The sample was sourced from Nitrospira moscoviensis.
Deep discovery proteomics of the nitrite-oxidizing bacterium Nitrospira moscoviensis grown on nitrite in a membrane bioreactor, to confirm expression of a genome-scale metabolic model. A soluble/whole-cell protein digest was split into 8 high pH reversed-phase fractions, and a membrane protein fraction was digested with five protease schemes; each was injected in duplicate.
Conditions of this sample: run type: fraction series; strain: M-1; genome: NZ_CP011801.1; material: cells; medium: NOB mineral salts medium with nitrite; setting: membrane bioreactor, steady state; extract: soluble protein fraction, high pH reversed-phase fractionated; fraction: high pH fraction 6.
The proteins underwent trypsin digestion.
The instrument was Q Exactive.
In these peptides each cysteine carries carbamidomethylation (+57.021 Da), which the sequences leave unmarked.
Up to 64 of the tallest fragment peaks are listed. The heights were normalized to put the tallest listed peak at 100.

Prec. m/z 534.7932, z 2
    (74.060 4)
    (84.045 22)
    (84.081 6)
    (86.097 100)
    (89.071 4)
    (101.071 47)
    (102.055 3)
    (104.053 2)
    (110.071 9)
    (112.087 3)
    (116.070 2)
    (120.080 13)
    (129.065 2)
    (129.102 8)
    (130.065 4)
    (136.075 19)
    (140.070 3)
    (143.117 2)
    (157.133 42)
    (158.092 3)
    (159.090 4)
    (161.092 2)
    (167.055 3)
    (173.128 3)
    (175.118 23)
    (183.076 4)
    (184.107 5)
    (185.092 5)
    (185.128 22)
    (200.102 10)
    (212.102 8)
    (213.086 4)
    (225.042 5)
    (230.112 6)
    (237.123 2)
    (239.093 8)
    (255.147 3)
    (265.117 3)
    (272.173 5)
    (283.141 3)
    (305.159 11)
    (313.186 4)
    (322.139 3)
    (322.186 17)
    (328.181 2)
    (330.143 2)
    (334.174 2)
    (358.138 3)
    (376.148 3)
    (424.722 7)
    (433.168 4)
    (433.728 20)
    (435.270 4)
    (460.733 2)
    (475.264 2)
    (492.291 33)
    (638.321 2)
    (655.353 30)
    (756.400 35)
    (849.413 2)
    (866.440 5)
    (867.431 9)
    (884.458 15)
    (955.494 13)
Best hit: LAQTYGIFR 0.99
Molecular formula: C50H77N13O13
Calculated monoisotopic mass: 1067.5764 Da
Explained intensity: 81%
Bonds covered: 8 of 8
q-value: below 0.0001
Protein match: Uncharacterized protein (NITMOv2_1173, A0A0K2G9R6)
Species: Nitrospira moscoviensis
Measured neutral mass: 1067.572 Da
Stretches of unproven order: none
Labelled peaks:
    (74.060 4) [immonium T]
    (84.045 22) [immonium Q-NH3]
    (84.081 6) [n/a]
    (86.097 100) [immonium L/I]
    (89.071 4) [n/a]
    (101.071 47) [immonium Q]
    (102.055 3) [n/a]
    (104.053 2) [n/a]
    (110.071 9) [n/a]
    (112.087 3) [immonium R-NH3]
    (116.070 2) [n/a]
    (120.080 13) [immonium F]
    (129.065 2) [n/a]
    (129.102 8) [n/a]
    (130.065 4) [n/a]
    (136.075 19) [immonium Y]
    (140.070 3) [n/a]
    (143.117 2) [n/a]
    (157.133 42) [a2]
    (158.092 3) [y1-NH3]
    (159.090 4) [n/a]
    (161.092 2) [n/a]
    (167.055 3) [n/a]
    (173.128 3) [n/a]
    (175.118 23) [y1]
    (183.076 4) [n/a]
    (184.107 5) [n/a]
    (185.092 5) [n/a]
    (185.128 22) [b2]
    (200.102 10) [AQ internal]
    (212.102 8) [QT-H2O internal]
    (213.086 4) [n/a]
    (225.042 5) [n/a]
    (230.112 6) [QT internal]
    (237.123 2) [TY-CO internal]
    (239.093 8) [n/a]
    (255.147 3) [n/a]
    (265.117 3) [TY internal]
    (272.173 5) [n/a]
    (283.141 3) [n/a]
    (305.159 11) [y2-NH3]
    (313.186 4) [b3]
    (322.139 3) [TYG internal]
    (322.186 17) [y2]
    (328.181 2) [y5^2]
    (330.143 2) [n/a]
    (334.174 2) [YGI internal]
    (358.138 3) [n/a]
    (376.148 3) [n/a]
    (424.722 7) [n/a]
    (433.168 4) [n/a]
    (433.728 20) [y7-H2O^2]
    (435.270 4) [y3]
    (460.733 2) [n/a]
    (475.264 2) [y4-NH3]
    (492.291 33) [y4]
    (638.321 2) [y5-NH3]
    (655.353 30) [y5]
    (756.400 35) [y6]
    (849.413 2) [n/a]
    (866.440 5) [y7-H2O]
    (867.431 9) [y7-NH3]
    (884.458 15) [y7]
    (955.494 13) [y8]